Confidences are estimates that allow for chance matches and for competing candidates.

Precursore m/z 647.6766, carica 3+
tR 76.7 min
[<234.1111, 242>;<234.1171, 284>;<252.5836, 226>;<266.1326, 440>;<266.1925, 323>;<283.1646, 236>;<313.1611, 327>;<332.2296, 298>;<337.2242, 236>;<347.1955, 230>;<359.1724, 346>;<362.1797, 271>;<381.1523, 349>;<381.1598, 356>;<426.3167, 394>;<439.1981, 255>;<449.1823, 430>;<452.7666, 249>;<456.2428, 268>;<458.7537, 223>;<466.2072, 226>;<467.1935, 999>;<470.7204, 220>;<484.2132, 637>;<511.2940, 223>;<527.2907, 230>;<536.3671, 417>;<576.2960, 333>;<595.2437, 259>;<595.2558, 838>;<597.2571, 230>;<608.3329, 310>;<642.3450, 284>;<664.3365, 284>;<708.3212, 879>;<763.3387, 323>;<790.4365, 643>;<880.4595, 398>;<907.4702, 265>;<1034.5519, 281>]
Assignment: DVDHQIAKLMVELSKSQ (confidence 90%)
Elemental formula: C83H141N23O28S
Monoisotopic mass: 1940.0037 Da
Precursor error: +2.2 ppm
Intensity explained: 37%
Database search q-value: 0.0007
Residues whose order the peaks leave open: D1-H4, A7-K8, L9-M10, V11-K15, S16-Q17
Fragment ions:
m/z 234.1111: y2
m/z 790.4365: y7
m/z 1034.5519: y9
m/z 467.1935: b4
m/z 595.2437: b5
m/z 708.3212: b6
m/z 907.4702: b8
m/z 576.2960: b10^2+
m/z 608.3329: y11-18^2+
m/z 449.1823: b4-18
m/z 439.1981: a4
m/z 381.1523: internal DHQ

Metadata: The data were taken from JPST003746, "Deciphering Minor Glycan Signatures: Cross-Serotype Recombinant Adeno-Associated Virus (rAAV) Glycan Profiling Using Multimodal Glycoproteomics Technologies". Sample details: organism: adeno-associated virus (recombinant vector); strain: AAV serotype 5; material: purified recombinant AAV vector preparation. Proteolytic enzyme: Asp-N. Instrument of acquisition: timsTOF fleX MALDI-2.